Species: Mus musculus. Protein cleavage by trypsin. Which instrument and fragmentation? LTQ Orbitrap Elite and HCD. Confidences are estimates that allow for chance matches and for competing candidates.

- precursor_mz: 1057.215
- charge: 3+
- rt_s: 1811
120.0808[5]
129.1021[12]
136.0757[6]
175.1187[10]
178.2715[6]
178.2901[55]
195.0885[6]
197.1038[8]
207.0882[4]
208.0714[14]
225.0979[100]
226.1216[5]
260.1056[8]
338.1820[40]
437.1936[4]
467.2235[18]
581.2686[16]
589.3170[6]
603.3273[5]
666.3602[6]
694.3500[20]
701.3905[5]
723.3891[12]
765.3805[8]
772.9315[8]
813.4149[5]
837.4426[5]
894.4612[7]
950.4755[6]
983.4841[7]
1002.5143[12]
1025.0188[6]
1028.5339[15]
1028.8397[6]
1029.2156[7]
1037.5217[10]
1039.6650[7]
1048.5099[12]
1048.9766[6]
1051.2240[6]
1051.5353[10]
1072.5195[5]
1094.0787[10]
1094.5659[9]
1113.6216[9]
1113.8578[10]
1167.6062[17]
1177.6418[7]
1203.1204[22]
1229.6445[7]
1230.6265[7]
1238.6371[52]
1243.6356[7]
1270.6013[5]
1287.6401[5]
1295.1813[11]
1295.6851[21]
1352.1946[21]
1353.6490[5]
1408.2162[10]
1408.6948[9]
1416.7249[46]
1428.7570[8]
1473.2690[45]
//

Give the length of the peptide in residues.
Peptide length = 28 residues.

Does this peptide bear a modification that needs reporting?
No, there is none to report.

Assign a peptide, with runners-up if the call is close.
{"SHIENIAAFLASQNEVPATPLEELTYRR": "very strong"}

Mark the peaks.
b2 225.10 | y22^2+ 1238.64 | y25^2+ 1416.72 | y26^2+ 1473.27 | b3 338.18 | y21^2+ 1203.12 | y24^2+ 1352.19 | y23^2+ iso1 1295.69 | b6 694.35 | b4 467.22 | b11 1167.61 | b5 581.27 | y18-H2O^2+ 1028.53 | y12^2+ 723.39 | y23^2+ 1295.18 | y18^2+ 1037.52 | y19^2+ 1094.08 | y25-NH3^2+ 1408.22 | precursor-NH3^3+ 1051.54 | y1 175.12 | y12-NH3 1428.76 | a2 197.10 | b7 765.38 | y13^2+ 772.93 | b9 983.48 | y15^2+ 894.46 | y22-H2O^2+ 1229.64 | y11-NH3^2+ 666.36 | precursor-H2O^3+ 1051.22 | imm. Y 136.08 | imm. F 120.08 | y6 837.44 | b15^2+ 813.41 | b2-H2O 207.09

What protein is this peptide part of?
PWWP domain-containing DNA repair factor 3A (Pwwp3a, Q6DID5), residues 62 to 89.

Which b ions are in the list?
b2, b3, b4, b5, b6, b7, b9, b11 and b15.

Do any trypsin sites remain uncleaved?
Cleavage was missed after R27, for a total of 1.

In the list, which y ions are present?
y1, y6, y12, y13, y15, y18, y19, y21, y22, y23, y24, y25 and y26.